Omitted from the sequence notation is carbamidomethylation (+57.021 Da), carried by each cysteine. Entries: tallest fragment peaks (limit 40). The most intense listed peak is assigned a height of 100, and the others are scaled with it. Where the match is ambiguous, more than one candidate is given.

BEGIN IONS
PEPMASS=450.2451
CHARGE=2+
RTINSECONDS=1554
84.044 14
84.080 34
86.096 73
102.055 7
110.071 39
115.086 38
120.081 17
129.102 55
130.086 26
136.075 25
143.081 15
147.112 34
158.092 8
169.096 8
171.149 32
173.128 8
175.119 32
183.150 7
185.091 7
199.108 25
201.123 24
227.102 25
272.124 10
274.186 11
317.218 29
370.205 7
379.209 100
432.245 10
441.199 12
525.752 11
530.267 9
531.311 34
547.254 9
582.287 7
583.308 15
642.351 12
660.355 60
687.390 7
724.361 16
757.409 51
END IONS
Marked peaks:
y1 +K 147.112
y3 +GL 317.218
y4 +D 432.245
y5 +V 531.311
y6 +E 660.355
y7 +P 757.409
y7^2+ 379.209
b2 +AA 143.081
y1-18 129.102
y1-17 130.086
y6-18 642.351
y7-18^2+ 370.205
a2 115.086
internal-AP 169.096
internal-PE-28 199.108
internal-PE 227.102
internal-VDG 272.124
internal-PEVD 441.199
imm(E-18) 84.044
imm(K-17) 84.080
imm(L/I) 86.096
imm(E) 102.055
Proposed sequence: AAPEVDGLK (0.99)
Modifications: none
Elemental formula: C39H66N10O14
Precursor mass error: -0.4 ppm
Intensity explained: 71%
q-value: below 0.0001
From protein: Cyclic nucleotide-binding domain-containing protein (TGME49_295850, A0A125YQM1)
Organism: Toxoplasma gondii
Order not shown by the fragments: G7-L8

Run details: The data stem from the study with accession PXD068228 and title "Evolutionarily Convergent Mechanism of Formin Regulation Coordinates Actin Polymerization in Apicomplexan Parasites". The sample originates from Toxoplasma gondii ME49. Conditions of this sample: strain: ME49; extract: in-gel tryptic digest. For digestion, trypsin was used. Mass spectrometer used: Orbitrap Eclipse.